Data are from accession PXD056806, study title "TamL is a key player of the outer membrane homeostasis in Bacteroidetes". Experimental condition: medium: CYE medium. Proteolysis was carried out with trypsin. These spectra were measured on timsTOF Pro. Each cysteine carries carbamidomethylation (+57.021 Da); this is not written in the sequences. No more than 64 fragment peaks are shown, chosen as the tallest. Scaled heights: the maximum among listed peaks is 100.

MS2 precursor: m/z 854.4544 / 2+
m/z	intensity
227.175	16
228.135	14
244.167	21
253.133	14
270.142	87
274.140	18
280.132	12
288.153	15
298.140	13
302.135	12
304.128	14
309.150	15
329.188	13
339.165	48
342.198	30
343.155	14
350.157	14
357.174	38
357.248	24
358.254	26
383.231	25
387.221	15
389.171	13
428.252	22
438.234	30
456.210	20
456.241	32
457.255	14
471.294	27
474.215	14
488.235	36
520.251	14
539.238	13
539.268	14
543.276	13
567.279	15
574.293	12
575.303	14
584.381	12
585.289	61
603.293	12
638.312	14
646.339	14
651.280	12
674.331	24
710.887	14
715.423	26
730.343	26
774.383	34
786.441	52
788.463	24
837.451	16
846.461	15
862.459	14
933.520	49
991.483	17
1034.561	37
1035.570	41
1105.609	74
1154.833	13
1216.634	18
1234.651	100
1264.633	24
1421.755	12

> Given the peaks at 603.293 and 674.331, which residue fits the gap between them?
The gap comes to 71.038. The residue that fits is alanine (A), residue mass 71.037.

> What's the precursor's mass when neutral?
M = (m/z − 1.00728) × 2 = 1706.894 Da.

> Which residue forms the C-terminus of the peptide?
K = lysine.

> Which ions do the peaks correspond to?
* 244.167 = y2 +PK
* 357.248 = y3 +L
* 471.294 = y4 +N
* 584.381 = y5 +L
* 715.423 = y6 +M
* 786.441 = y7 +A
* 933.520 = y8 +F
* 1034.561 = y9 +T
* 1105.609 = y10 +A
* 1234.651 = y11 +E
* 710.887 = y13 2+ +SV
* 288.153 = b3 +SLS
* 603.293 = b6 +SVE
* 674.331 = b7 +A
* 1216.634 = y11-H2O
* 270.142 = b3-H2O
* 357.174 = b4-H2O
* 456.241 = b5-H2O
* 585.289 = b6-H2O
* 575.303 = a6
* 646.339 = a7
* 228.135 = int LN
* 274.140 = int SSV
* 302.135 = int EAT
* 387.221 = int LSSV
* 1035.570 = y9 13C

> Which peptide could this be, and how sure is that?
#1 SLSSVEATFAMLNLPK | 99%

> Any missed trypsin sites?
No.

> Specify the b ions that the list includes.
b3, b6 and b7.

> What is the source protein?
FAD-binding oxidoreductase (SAMN05444388_106133, A0A1M5Q1C7), residues 873 to 888; number of other genes with the same peptide: 1.

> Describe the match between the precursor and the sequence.
m/z (calc) = 854.4529; error = +1.7 ppm.